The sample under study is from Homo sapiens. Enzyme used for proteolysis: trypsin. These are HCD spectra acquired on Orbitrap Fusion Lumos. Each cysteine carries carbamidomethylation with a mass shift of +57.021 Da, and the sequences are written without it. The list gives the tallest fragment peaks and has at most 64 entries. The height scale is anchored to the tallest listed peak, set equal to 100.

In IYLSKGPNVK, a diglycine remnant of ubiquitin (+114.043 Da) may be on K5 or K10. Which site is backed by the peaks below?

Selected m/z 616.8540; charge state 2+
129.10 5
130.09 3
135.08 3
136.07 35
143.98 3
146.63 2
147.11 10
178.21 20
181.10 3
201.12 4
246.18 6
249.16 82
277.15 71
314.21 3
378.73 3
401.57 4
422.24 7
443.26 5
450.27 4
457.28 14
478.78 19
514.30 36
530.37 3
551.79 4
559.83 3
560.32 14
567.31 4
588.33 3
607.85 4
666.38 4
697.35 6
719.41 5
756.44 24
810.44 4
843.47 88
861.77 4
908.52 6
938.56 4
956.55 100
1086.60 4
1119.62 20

K5, not K10, is consistent with y(1)+ at 147.11, y(4)+ at 457.28 and y(5)+ at 514.30. Site: K5. Peptide: IYLSK(+114.04)GPNVK.

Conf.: 0.99
Fragment matches: 129.10 -> y(1)-H2O+, 130.09 -> y(1)-NH3+, 136.07 -> immonium Y, 147.11 -> y(1)+, 201.12 -> LS internal, 246.18 -> y(2)+, 249.16 -> a(2)+, 277.15 -> b(2)+, 378.73 -> y(6)++, 422.24 -> y(7)++, 443.26 -> LSK(+114.04) internal, 457.28 -> y(4)+, 478.78 -> y(8)++, 514.30 -> y(5)+, 551.79 -> y(9)-NH3++, 560.32 -> y(9)++, 607.85 -> precursor-H2O++, 719.41 -> b(5)+, 756.44 -> y(6)+, 843.47 -> y(7)+, 956.55 -> y(8)+, 1086.60 -> b(9)+, 1119.62 -> y(9)+